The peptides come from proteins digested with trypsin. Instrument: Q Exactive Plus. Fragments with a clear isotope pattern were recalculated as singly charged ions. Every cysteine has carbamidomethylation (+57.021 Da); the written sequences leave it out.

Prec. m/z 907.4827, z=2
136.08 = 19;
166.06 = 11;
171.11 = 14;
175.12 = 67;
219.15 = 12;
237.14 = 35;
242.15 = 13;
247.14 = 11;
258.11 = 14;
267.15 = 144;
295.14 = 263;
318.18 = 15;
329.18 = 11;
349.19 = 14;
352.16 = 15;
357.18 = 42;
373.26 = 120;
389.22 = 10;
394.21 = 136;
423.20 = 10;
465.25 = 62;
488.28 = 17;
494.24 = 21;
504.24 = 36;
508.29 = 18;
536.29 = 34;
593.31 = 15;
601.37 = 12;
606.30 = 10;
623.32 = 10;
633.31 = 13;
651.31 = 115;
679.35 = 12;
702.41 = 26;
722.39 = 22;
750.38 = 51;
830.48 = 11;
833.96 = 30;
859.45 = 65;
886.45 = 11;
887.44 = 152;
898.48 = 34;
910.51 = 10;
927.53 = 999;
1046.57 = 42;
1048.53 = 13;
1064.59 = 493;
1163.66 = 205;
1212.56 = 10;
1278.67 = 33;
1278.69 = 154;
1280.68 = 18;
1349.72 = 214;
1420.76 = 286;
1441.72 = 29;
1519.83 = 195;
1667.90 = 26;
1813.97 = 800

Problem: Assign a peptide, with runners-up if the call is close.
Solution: FFVAADVHPQTLDVVR, 99%

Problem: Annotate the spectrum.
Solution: 927.53 y8; 1813.97 prec; 1064.59 y9; 1420.76 y13; 295.14 b2; 1349.72 y12; 1163.66 y10; 1519.83 y14; 1278.69 y11; 887.44 b8; 267.15 a2; 394.21 b3; 373.26 y3; 651.31 b6; 175.12 y1; 859.45 a8; 465.25 b4; 750.38 b7; 357.18 internal VAAD; 1046.57 y9-H2O; 237.14 internal VH; 898.48 prec-H2O++; 536.29 b5; 1441.72 b13; 702.41 y6; 722.39 a7; 508.29 a5; 488.28 y4; 352.16 internal DVH; 318.18 internal FVA; 258.11 internal AAD; 171.11 internal VA; 242.15 internal VAA; 633.31 b6-H2O; 601.37 y5; 219.15 internal FV-CO; 830.48 y7; 247.14 internal FV; 623.32 a6; 423.20 internal ADVH; 389.22 internal FVAA; 910.51 y8-NH3

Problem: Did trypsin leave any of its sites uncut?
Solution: Zero.